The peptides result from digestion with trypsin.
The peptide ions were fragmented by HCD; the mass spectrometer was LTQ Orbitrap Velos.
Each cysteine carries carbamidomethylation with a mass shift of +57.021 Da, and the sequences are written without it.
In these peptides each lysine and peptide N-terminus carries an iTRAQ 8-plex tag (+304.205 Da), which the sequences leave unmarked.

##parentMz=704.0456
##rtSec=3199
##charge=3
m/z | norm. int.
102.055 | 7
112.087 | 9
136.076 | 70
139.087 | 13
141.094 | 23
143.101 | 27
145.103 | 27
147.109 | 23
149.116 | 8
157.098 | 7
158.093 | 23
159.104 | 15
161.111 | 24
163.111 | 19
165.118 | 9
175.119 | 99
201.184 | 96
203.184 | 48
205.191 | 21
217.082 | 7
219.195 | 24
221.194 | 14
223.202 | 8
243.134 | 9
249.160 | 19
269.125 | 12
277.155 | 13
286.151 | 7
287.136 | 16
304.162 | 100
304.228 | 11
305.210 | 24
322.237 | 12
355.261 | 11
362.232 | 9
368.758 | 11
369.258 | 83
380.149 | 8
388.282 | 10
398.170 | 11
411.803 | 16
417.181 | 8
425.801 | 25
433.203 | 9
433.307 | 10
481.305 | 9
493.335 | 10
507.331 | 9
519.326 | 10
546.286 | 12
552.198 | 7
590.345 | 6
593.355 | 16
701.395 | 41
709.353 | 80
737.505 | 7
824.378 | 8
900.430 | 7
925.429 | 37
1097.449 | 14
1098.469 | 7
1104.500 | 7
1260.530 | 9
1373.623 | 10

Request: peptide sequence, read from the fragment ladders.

The precursor m/z of 704.0456 at charge 3+ translates to a neutral mass of 2109.115 Da.

y series, read from the C-terminus, starting from water plus a proton (19.018):
y1 175.119: +156.101 = R
y2 304.162: +129.043 = E
y3 433.203: +129.041 = E
y4 546.286: +113.083 = L/I
y5 709.353: +163.067 = Y
y6 824.378: +115.025 = D
y7 925.429: +101.051 = T
y? 1260.530: +335.101 = residues not identified by this step
y? 1373.623: +113.093 = L/I
Last y -> MH+ (whole peptide): 736.50 = K(+304.21) with the terminal +304.21

These singly charged ions give only part of the sequence: KL{335.101}TDYLEER. Any L could be I.

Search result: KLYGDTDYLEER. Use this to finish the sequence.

335.101: YGD, 335.112 by calculation
Total: 2109.120 Da calculated, 2109.115 Da from the precursor.

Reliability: 0.99
Identified fragments:
304.162 → y2
175.119 → y1
369.258 → b1++
709.353 → y5
136.076 → immonium Y
701.395 → b7++
925.429 → y7
425.801 → b2++
305.210 → whole tag
158.093 → y1-NH3
249.160 → internal-LY-CO
593.355 → b5++
287.136 → y2-NH3
277.155 → internal-LY
546.286 → y4
1373.623 → y11
507.331 → b3++
243.134 → internal-LE
433.203 → y3
112.087 → immonium R-NH3
1260.530 → y10
380.149 → internal-TDY
824.378 → y6
286.151 → y2-H2O
102.055 → immonium E
217.082 → internal-DT
737.505 → b1